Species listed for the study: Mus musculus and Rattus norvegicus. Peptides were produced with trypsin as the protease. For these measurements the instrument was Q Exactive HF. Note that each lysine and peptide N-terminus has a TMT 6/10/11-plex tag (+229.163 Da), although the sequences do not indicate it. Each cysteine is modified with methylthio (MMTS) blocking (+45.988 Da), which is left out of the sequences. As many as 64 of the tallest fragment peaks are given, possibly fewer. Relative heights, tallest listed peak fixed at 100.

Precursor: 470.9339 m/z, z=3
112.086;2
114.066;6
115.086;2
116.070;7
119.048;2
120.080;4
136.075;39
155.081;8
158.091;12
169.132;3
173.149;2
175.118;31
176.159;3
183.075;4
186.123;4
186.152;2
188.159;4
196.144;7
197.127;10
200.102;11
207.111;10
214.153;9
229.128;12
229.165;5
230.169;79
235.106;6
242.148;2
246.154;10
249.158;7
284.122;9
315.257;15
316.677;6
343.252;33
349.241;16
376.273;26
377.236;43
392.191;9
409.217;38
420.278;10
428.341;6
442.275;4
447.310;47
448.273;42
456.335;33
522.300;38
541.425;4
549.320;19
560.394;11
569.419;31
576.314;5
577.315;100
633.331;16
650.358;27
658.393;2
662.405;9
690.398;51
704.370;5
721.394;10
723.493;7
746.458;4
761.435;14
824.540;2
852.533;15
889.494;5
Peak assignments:
mz,ion
175.12,y1+ +R
246.15,y2+ +A
409.22,y3+ +Y
522.30,y4+ +I
650.36,y5+ +Q
721.39,y6+ +A
377.24,b1+ +F
448.27,b2+ +A
577.32,b3+ +E
690.40,b4+ +L
761.44,b5+ +A
889.49,b6+ +Q
158.09,y1-NH3+
229.13,y2-NH3+
392.19,y3-NH3+
633.33,y5-NH3+
704.37,y6-NH3+
349.24,a1+
420.28,a2+
549.32,a3+
662.41,a4+
200.10,internal AQ
207.11,internal YA-CO
214.15,internal QI-CO
235.11,internal YA
242.15,internal QI
112.09,immonium R-NH3
120.08,immonium F
136.08,immonium Y
230.17,intact tag
Shortlist:
- FAELAQIYAR, probability 0.99
PTMs: only the fixed ones
Chemical formula: C63[13C]4H104N15[15N]O17
Theoretical neutral mass: 1409.7870 Da
Explained intensity: 67%
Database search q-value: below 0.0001
Protein match: Omega-amidase NIT2 (Nit2, Q497B0)
Protein positions: 158-167
Protein's organism: Rattus norvegicus
Measured neutral mass: 1409.780 Da
Order not shown by the fragments: none